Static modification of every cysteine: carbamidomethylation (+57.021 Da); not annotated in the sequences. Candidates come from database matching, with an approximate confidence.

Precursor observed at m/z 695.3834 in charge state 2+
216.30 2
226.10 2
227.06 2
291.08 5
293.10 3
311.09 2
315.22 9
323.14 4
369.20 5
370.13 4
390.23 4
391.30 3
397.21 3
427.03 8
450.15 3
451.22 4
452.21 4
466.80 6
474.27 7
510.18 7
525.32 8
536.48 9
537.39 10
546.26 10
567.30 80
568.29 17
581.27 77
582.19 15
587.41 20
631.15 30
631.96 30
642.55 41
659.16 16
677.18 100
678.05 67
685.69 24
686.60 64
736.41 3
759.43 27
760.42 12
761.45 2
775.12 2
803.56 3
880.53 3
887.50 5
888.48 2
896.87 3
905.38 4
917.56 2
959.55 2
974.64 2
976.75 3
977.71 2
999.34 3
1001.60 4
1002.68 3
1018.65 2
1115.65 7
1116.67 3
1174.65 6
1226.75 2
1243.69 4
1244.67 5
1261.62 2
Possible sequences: no peptide assigned

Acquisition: The sample was obtained from Saccharomyces cerevisiae. Experimental condition: material: Snf2-GFP affinity purification; extract: GFP nanobody pull-down, in-gel trypsin digest. Digestion protease: trypsin. The mass spectrometer was Orbitrap Fusion. Fragment m/z values are accurate only to about 0.5.